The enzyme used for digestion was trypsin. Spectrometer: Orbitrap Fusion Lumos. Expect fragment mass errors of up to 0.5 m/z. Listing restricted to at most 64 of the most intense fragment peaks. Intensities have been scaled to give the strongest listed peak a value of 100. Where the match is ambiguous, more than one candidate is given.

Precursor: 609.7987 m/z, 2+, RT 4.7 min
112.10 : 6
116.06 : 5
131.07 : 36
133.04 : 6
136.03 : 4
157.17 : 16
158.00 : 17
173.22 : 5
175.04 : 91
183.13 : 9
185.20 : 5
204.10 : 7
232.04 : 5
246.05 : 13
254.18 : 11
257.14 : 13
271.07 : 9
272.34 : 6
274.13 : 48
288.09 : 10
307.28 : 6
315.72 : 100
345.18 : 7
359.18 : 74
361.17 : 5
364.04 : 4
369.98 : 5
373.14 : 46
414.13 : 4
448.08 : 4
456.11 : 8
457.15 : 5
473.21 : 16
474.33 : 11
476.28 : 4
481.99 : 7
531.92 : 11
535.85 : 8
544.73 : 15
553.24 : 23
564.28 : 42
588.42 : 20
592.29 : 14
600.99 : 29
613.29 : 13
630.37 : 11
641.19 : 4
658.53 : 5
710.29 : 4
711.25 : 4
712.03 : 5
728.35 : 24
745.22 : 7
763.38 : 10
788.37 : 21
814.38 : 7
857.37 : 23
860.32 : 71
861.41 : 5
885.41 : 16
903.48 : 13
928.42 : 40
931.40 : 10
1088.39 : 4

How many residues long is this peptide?
Peptide length = 10 residues.

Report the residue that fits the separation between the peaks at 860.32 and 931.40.
The spacing comes out at 71.08. That corresponds to alanine (A), residue mass 71.04.

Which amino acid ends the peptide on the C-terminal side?
Arginine, symbol R.

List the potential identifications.
* LC[Carbamidomethyl]AEDRDALR (confidence 99%)

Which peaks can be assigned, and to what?
175.04 y1 | 288.09 y2 | 359.18 y3 | 630.37 y5 | 315.72 y5(2+) | 473.21 y8(2+) | 553.24 y9(2+) | 274.13 b2 | 345.18 b3 | 860.32 b7 | 931.40 b8 | 157.17 y1-H2O | 158.00 y1-NH3 | 271.07 y2-NH3 | 613.29 y5-NH3 | 857.37 y7-NH3 | 928.42 y8-NH3 | 1088.39 y9-NH3 | 456.11 b4-H2O | 246.05 a2 | 373.14 y6(2+) or b6(2+) | 728.35 b6-NH3 or y6-NH3 | 600.99 precursor-H2O(2+) | 861.41 b7 M+1

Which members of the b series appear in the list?
b2, b3, b7 and b8.

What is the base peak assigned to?
Assignment for m/z 315.72: y5(2+), i.e. the last 5 residues (RDALR), charge 2+.